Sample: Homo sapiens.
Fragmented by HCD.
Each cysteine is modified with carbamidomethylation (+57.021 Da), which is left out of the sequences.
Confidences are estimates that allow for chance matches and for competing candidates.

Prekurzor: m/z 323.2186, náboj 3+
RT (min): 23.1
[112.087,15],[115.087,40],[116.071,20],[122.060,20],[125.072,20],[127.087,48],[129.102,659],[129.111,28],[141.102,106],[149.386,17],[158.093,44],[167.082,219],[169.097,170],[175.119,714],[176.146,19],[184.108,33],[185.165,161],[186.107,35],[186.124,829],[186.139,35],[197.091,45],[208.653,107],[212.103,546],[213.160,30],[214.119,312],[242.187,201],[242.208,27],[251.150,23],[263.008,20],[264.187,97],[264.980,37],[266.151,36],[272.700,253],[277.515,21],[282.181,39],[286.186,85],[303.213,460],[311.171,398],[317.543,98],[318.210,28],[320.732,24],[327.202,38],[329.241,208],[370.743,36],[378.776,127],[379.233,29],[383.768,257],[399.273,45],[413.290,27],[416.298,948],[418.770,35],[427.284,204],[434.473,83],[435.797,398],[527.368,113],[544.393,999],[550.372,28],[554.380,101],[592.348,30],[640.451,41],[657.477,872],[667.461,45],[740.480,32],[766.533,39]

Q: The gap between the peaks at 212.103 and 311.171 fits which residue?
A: The observed gap, 99.068, agrees with the residue mass of valine (V), 99.068.

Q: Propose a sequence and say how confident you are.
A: PNVIKLKR (99%)

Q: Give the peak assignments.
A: Imm-R-NH3 112.087, y1-NH3 158.093, y1 175.119, a2 184.108, int. VI-CO 185.165, int. NV-CO 186.124, y3^2 208.653, b2 212.103, int. VI 213.160, int. NV 214.119, int. IK 242.187, y4-NH3^2 264.187, y4^2 272.700, y2-NH3 286.186, y2 303.213, b3 311.171, p-NH3^3 317.543, y5-NH3^2 320.732, int. NVI 327.202, y5^2 329.241, y6^2 378.776, y3-NH3 399.273, y3 416.298, y7-NH3^2 427.284, y7^2 435.797, y4-NH3 527.368, y4 544.393, y5-NH3 640.451, y5 657.477